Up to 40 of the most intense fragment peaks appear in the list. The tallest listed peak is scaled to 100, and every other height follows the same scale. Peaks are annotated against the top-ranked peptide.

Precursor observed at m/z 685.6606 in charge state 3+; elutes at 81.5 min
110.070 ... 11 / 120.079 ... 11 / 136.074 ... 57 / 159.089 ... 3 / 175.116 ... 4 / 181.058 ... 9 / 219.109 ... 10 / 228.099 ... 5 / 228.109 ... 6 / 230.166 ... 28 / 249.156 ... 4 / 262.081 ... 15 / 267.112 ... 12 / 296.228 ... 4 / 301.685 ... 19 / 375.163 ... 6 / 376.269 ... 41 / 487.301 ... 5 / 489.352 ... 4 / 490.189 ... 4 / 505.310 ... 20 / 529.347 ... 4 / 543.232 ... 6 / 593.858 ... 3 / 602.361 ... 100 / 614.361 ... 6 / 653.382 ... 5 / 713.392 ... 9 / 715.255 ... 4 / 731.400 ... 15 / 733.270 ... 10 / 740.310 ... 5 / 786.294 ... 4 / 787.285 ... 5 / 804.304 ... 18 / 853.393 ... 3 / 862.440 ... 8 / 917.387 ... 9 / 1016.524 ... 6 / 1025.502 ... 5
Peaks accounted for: 602.361: y3, 136.074: imm. Y, 376.269: y1, 230.166: whole tag, 505.310: y2, 301.685: y3^2, 804.304: b8, 731.400: y4, 262.081: b2, 733.270: b7, 713.392: y4-H2O, 917.387: b9, 862.440: y5, 375.163: b3, 787.285: b8-NH3, 1025.502: y6, 740.310: b8-CH4SO, 487.301: y2-H2O, 490.189: b4, 786.294: b8-H2O, 715.255: b7-H2O, 853.393: b9-CH4SO
Best hit: NM(ox)IDAGDALIYMEPEK(tmt), near certain
Calculated mass: 2053.9903 Da; Error: -14.8 ppm; Explained intensity: 77%; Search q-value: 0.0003; Organism: Mus musculus; Precursor neutral mass: 2053.960 Da

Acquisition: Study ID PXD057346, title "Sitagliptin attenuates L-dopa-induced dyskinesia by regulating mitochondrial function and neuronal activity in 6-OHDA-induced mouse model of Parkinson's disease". The sample was prepared from Mus musculus. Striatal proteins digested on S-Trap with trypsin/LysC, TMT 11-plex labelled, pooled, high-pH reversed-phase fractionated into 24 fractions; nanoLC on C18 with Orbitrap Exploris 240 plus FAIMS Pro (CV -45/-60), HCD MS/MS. Conditions of this sample: run type: fraction series; material: striatum; mixed conditions: vehicle + L-dopa and sitagliptin + L-dopa; fraction: fraction 03. Digest: trypsin. Acquisition details: instrument Orbitrap Exploris 240, fragmentation HCD.